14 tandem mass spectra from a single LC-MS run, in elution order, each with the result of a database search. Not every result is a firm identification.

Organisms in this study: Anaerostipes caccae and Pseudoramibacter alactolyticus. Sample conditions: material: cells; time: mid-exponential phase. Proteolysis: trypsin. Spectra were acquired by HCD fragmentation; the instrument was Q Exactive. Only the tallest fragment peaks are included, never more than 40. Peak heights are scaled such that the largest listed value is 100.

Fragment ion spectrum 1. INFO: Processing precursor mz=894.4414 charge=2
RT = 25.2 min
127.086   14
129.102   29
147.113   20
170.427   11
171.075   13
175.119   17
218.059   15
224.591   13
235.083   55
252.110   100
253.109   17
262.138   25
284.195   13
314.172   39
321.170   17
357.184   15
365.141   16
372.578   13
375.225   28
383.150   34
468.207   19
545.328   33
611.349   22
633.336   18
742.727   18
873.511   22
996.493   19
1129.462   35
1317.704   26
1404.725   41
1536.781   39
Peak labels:
ion	m/z
y1 +K	147.113
y2 +D	262.138
y3 +I	375.225
y5 +AV	545.328
y8 +SQI	873.511
y12	1317.704
y13 +S	1404.725
b2 +NH	252.110
b3 +M	383.150
b10	1129.462
y1-18	129.102
b2-17	235.083
b3-18	365.141
Sequence: NHMSTVEDSQIAVIDK at M+1 (99%)
Theoretical neutral mass: 1785.8567 Da | Precursor neutral mass: 1786.868 Da (M+1 peak)

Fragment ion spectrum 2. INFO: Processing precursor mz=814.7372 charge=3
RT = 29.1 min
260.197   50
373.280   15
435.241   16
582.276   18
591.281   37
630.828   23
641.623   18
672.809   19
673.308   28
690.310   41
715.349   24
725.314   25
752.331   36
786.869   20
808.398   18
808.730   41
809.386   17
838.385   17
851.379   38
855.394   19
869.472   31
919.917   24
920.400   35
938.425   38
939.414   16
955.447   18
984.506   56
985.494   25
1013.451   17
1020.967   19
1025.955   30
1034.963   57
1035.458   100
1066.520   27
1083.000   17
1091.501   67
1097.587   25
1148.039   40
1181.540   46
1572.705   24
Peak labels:
ion	m/z
y2 +LK	260.197
y3 +I	373.280
y7	869.472
y7^2	435.241
y8 +D	984.506
y9 +I	1097.587
y10^2 +Y	630.828
b6	752.331
b7 +V	851.379
b8 +S	938.425
b9 +K	1066.520
b10 +D	1181.540
b10^2	591.281
b11^2 +Y	672.809
b13 +ID	1572.705
b13^2	786.869
b14^2 +H	855.394
b15^2 +E	919.917
b17^2 +TE	1034.963
b18^2 +I	1091.501
b19^2 +L	1148.039
b8-18	920.400
b10-18^2	582.276
b17-18^2	1025.955
b18-17^2	1083.000
precursor-18^3	808.398
precursor-17^3	808.730
b11^2 iso1	673.308
b17^2 iso1	1035.458
Sequence: YTSRDEVSKDYIDHETEILK at M+1 (99%)
Theoretical neutral mass: 2440.1758 Da | Precursor neutral mass: 2441.190 Da (M+1 peak)

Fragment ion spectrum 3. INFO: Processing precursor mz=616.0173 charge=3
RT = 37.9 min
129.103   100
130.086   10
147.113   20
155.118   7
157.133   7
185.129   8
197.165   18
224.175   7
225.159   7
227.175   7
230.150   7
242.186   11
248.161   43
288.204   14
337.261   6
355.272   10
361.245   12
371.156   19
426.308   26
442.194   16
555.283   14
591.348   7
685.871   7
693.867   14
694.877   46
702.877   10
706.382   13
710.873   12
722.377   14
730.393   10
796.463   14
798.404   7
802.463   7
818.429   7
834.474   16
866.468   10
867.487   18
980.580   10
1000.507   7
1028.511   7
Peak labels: no ion series assigned
Sequence: not identified
Precursor neutral mass: 1845.030 Da

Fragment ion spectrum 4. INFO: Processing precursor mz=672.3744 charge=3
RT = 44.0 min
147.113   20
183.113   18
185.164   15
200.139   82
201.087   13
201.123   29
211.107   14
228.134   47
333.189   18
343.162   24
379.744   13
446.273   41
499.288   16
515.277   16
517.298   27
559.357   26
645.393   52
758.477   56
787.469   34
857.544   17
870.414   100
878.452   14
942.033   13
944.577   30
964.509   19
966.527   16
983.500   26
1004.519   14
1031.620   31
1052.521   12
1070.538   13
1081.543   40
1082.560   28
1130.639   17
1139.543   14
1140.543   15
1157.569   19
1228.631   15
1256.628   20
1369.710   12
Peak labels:
ion	m/z
y1 +K	147.113
y4 +EQI	517.298
y5 +K	645.393
y6 +I	758.477
y6^2	379.744
y7 +V	857.544
y8 +S	944.577
y9 +S	1031.620
y16^2	942.033
b4	515.277
b7 +PEE	870.414
b8 +I	983.500
b9 +S	1070.538
b10 +S	1157.569
b11 +V	1256.628
b12 +I	1369.710
y4-18	499.288
b9-18	1052.521
b10-18	1139.543
b10-17	1140.543
a11	1228.631
internal IS-18	183.113
internal NL-28	200.139
internal IS	201.123
internal NL	228.134
Sequence: MNLRPEEISSVIKEQIK at M+1 (99%)
Theoretical neutral mass: 2013.0929 Da | Precursor neutral mass: 2014.101 Da (M+1 peak)

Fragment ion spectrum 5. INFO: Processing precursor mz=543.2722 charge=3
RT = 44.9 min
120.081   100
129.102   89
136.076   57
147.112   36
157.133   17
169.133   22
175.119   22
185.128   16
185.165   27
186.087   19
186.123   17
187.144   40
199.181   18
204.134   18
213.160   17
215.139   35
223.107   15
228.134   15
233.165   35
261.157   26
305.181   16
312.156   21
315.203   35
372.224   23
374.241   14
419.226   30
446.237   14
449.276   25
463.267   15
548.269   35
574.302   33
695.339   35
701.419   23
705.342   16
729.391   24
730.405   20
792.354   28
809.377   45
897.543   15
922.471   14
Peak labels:
ion	m/z
y1 +K	147.112
y2 +G	204.134
y3 +T	305.181
y4 +N	419.226
y5 +E	548.269
y6 +F	695.339
y7 +N	809.377
y8 +L	922.471
b2 +FI	261.157
b4 +GQ	446.237
b5 +Q	574.302
b6 +M	705.342
y1-18	129.102
y2-18	186.123
y7-17	792.354
a2	233.165
internal GQ	186.087
internal LN	228.134
immonium F	120.081
Sequence: FIGQQMLNFENTGK at M+1 (99%)
Theoretical neutral mass: 1625.7872 Da | Precursor neutral mass: 1626.795 Da (M+1 peak)

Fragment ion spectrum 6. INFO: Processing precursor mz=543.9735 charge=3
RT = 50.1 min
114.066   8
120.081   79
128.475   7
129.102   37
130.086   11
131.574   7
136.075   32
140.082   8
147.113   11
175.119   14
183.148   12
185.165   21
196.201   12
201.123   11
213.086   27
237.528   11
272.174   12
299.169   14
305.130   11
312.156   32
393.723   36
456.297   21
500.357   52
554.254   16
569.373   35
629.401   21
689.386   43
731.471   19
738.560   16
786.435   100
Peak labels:
ion	m/z
y1 +K	147.113
y6	689.386
y7 +P	786.435
y7^2	393.723
b3 +IQG	299.169
y1-18	129.102
y1-17	130.086
internal VPD	312.156
immonium F	120.081
Sequence: IQGIGAGFVPDVLNTK at M+1 (85%)
Theoretical neutral mass: 1627.8934 Da | Precursor neutral mass: 1628.899 Da (M+1 peak)

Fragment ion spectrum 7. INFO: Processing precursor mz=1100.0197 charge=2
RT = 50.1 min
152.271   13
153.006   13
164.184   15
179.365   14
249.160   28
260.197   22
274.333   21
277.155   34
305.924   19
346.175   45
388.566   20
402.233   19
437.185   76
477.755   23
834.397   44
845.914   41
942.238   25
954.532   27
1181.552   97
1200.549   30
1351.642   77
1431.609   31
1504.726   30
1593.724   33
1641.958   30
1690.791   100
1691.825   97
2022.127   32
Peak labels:
ion	m/z
y2 +IK	260.197
y7	834.397
y10 +AEF	1181.552
y12 +GI	1351.642
y16	1690.791
y16^2	845.914
b2 +IY	277.155
b3 +C[Carbamidomethyl]	437.185
b12-17	1200.549
a2	249.160
Sequence: IYC[Carbamidomethyl]APGNAGIAEFAEC[Carbamidomethyl]VDIK at M+1 (90%)
Theoretical neutral mass: 2197.0184 Da | Precursor neutral mass: 2198.025 Da (M+1 peak)

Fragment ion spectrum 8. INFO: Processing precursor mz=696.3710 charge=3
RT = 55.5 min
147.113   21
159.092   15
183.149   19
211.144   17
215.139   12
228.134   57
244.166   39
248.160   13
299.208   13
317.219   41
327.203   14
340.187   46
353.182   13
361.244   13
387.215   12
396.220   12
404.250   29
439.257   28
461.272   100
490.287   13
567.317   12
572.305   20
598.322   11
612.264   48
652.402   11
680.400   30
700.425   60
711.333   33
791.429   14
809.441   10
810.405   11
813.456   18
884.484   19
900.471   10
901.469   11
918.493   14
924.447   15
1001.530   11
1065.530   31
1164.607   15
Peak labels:
ion	m/z
y1 +K	147.113
y3 +GL	317.219
y4 +S	404.250
y5 +G	461.272
y6 +C[Trioxidation]	612.264
y7 +V	711.333
y8 +V	810.405
y9 +N	924.447
b7	680.400
y3-18	299.208
a7	652.402
internal INV	327.203
internal PIE	340.187
internal PIEV	439.257
internal PATTIN	598.322
Sequence: AGLPIEVPATTINVVC[Trioxidation]GSGLK (40%)
Precursor neutral mass: 2086.091 Da

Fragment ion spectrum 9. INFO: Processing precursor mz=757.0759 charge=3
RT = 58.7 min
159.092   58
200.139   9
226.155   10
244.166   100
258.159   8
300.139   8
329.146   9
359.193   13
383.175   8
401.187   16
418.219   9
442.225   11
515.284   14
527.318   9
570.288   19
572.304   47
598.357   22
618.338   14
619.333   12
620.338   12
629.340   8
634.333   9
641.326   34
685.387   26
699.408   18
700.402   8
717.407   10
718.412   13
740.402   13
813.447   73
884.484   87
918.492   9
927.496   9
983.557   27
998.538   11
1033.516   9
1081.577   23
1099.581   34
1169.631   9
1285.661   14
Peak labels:
ion	m/z
y2 +PK	244.166
y3 +D	359.193
y5 +GV	515.284
y6 +G	572.304
y7 +L	685.387
y9 +GA	813.447
y10 +A	884.484
y11 +V	983.557
y12 +W	1169.631
b2 +AK	200.139
b6	598.357
b7 +T	699.408
b9 +PM	927.496
b10 +A	998.538
b11 +T	1099.581
b12 +W	1285.661
y2-18	226.155
b11-18	1081.577
b12-18^2	634.333
internal PMA	300.139
internal GGVD	329.146
internal TPMA	401.187
immonium W	159.092
Sequence: AKELGVTPMATWVAGALGGVDPK at M+1 (99%)
Theoretical neutral mass: 2267.1984 Da | Precursor neutral mass: 2268.206 Da (M+1 peak)

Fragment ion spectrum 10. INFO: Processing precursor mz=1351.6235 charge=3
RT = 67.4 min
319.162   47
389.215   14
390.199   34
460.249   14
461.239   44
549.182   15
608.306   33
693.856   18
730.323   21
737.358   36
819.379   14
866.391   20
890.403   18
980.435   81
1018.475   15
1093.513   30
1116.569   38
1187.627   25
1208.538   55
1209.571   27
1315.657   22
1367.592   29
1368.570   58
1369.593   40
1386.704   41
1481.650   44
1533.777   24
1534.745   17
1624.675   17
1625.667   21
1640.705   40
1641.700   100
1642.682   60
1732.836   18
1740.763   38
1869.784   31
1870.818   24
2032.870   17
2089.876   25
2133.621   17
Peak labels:
ion	m/z
y3 +N[Deamidated]GK	319.162
y4 +A	390.199
y5 +A	461.239
y6 +F	608.306
y7 +E	737.358
y8 +E	866.391
y9 +N	980.435
y10 +I	1093.513
y11 +D	1208.538
y12 +C[Carbamidomethyl]	1368.570
y13 +L	1481.650
y14 +C[Carbamidomethyl]	1641.700
y15 +V	1740.763
y16 +E	1869.784
y17 +Y	2032.870
y18 +G	2089.876
b13	1116.569
b14 +A	1187.627
b15 +Q	1315.657
b16 +A	1386.704
b17 +F	1533.777
b19 +AQ	1732.836
y14-17	1624.675
internal C[Carbamidomethyl]LC[Carbamidomethyl]D	549.182
y14-17 iso1	1625.667
Sequence: VGVIGAGTM[Oxidation]GSGIAQAFAQTEGYEVC[Carbamidomethyl]LC[Carbamidomethyl]DINEEFAAN[Deamidated]GK at M+1 (90%)
Theoretical neutral mass: 4050.8285 Da | Precursor neutral mass: 4051.849 Da (M+1 peak)

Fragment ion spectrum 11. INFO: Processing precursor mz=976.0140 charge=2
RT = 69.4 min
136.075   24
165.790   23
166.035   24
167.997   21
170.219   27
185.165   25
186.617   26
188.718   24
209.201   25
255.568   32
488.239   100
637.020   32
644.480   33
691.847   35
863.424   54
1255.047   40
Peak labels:
ion	m/z
y4	488.239
y7 +FID	863.424
a2	185.165
Sequence: LVFLTDIEGVFIDPEDK at M+1 (55%)
Precursor neutral mass: 1950.013 Da (M+1 peak)

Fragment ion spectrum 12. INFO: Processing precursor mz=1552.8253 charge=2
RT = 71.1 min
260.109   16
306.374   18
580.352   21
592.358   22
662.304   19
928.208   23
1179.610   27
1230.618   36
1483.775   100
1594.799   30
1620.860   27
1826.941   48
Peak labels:
ion	m/z
y6	662.304
y11	1230.618
y14 +PGV	1483.775
b10	1179.610
b14	1620.860
y15-17	1594.799
Sequence: ILGYDKENFVVTIQPGVLLNDLAEDAEK at M+1 (60%)
Precursor neutral mass: 3103.636 Da (M+1 peak)

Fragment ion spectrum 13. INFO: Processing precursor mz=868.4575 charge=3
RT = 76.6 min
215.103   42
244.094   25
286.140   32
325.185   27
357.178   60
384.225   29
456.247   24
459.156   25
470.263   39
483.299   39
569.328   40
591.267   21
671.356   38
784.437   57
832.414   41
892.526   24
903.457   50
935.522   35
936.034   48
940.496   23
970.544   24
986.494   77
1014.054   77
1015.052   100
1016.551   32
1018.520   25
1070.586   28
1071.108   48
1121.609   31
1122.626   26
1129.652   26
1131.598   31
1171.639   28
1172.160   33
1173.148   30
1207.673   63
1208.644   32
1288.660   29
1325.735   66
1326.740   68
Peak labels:
ion	m/z
y5	671.356
y6 +I	784.437
y8 +SD	986.494
b5	384.225
b6 +V	483.299
Sequence: AGAALVIAGLAADGYTTVSDIGYIYR at M+2 (60%)
Precursor neutral mass: 2602.351 Da (M+2 peak)

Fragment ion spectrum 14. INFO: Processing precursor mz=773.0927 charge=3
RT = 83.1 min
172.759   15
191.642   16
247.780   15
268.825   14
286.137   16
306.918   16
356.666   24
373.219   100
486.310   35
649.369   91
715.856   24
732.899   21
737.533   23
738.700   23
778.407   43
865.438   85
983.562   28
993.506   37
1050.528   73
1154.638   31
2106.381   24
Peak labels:
ion	m/z
y3 +PTR	373.219
y4 +I	486.310
y5 +Y	649.369
y6 +E	778.407
y7 +S	865.438
y9 +GA	993.506
y10 +G	1050.528
y14-18^2	715.856
Sequence: GVLEDILKDLGLGGASEYIPTR at M+1 (90%)
Theoretical neutral mass: 2315.2373 Da | Precursor neutral mass: 2316.256 Da (M+1 peak)